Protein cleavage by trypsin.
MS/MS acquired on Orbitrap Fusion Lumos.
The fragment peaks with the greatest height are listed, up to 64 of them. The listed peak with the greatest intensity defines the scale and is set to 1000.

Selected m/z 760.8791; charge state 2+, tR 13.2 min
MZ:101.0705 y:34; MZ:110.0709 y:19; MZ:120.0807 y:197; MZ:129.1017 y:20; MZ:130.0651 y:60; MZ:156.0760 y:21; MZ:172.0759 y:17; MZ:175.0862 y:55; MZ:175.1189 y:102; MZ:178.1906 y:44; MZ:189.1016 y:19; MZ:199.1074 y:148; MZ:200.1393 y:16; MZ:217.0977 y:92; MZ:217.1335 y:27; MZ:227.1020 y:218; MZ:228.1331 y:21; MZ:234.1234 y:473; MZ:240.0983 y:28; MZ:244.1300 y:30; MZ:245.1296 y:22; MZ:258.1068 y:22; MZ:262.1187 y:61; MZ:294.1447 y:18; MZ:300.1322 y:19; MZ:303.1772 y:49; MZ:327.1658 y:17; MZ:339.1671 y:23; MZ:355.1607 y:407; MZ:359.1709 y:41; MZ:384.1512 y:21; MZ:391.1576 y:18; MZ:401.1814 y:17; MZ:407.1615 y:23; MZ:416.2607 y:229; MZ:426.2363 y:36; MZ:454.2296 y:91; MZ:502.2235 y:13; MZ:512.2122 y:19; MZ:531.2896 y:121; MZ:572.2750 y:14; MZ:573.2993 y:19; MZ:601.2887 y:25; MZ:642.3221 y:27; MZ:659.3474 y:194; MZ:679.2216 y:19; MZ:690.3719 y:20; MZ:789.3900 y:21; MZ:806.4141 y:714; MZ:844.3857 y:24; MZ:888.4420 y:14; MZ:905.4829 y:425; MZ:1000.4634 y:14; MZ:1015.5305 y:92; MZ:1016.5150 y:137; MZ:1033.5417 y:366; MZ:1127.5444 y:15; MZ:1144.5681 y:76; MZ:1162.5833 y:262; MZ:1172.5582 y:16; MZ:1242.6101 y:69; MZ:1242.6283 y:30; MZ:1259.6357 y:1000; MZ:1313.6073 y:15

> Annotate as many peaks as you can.
101.0705 -> Q immonium, 120.0807 -> F immonium, 175.1189 -> y1, 199.1074 -> internal-PE-CO, 200.1393 -> internal-QV-CO, 217.1335 -> internal-FP-CO, 227.1020 -> internal-PE, 228.1331 -> internal-QV, 234.1234 -> a2, 240.0983 -> internal-EQ-H2O, 245.1296 -> internal-FP, 258.1068 -> internal-EQ, 262.1187 -> b2, 303.1772 -> y2, 355.1607 -> internal-PEQ, 359.1709 -> b3, 391.1576 -> internal-FQD, 416.2607 -> y3, 454.2296 -> internal-PEQV, 531.2896 -> y4, 642.3221 -> y5-NH3, 659.3474 -> y5, 789.3900 -> y6-NH3, 806.4141 -> y6, 905.4829 -> y7, 1015.5305 -> y8-H2O, 1016.5150 -> y8-NH3, 1033.5417 -> y8, 1144.5681 -> y9-H2O, 1162.5833 -> y9, 1242.6101 -> y10-NH3, 1259.6357 -> y10

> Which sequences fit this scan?
NFPEQVFQDLQR (almost certain, 99%)

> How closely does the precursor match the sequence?
Error +1.1 ppm vs. calculated m/z 760.8782.

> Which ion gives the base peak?
m/z 1259.6357 = y10; the last 10 residues (PEQVFQDLQR), charge 1+.

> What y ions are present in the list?
y1, y2, y3, y4, y5, y6, y7, y8, y9 and y10.

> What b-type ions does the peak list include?
b2 and b3.